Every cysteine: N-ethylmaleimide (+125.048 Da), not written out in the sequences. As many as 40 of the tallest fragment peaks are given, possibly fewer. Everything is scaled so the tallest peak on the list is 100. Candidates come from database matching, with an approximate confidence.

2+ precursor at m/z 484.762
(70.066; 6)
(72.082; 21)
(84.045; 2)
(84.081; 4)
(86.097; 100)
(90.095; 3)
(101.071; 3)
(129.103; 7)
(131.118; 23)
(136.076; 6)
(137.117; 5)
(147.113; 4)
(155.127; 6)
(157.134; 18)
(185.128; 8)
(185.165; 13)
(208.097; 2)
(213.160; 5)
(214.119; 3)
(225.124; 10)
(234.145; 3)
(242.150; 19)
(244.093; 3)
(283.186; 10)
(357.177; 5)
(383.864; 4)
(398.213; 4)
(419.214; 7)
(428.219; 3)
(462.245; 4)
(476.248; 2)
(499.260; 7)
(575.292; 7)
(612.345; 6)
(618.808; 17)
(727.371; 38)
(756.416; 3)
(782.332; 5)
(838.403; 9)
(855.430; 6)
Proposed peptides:
- LQDLTDGAK[+8.0142], probability 99%
Mods: a heavy SILAC label on K9
Molecular formula: C34[13C]6H69N9[15N]2O16
Theoretical neutral mass: 967.5066 Da
Cleavages seen: 7 of 8
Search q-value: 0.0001
Residues whose order the peaks leave open: G7-A8
Fragment assignments: immonium Q-17 84.05; immonium L/I 86.10; immonium Q 101.07; y1-18 137.12; y1 155.13; b2-17 225.12; b2 242.15; int QD 244.09; y3 283.19; b3 357.18; y4 398.21; y8-18^2 419.21; y8^2 428.22; p-17^2 476.25; y5 499.26; y6 612.35; y7 727.37; y8-17 838.40; y8 855.43

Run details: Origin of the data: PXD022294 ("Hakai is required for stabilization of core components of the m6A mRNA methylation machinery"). Material from Drosophila melanogaster was analysed. Conditions of this sample: strain: S2R+; material: cells; silac mix: Hakai knockdown (heavy) vs lacZ control knockdown (light), forward. The peptides come from proteins digested with trypsin. Fragmentation by HCD; spectra measured on Q Exactive Plus.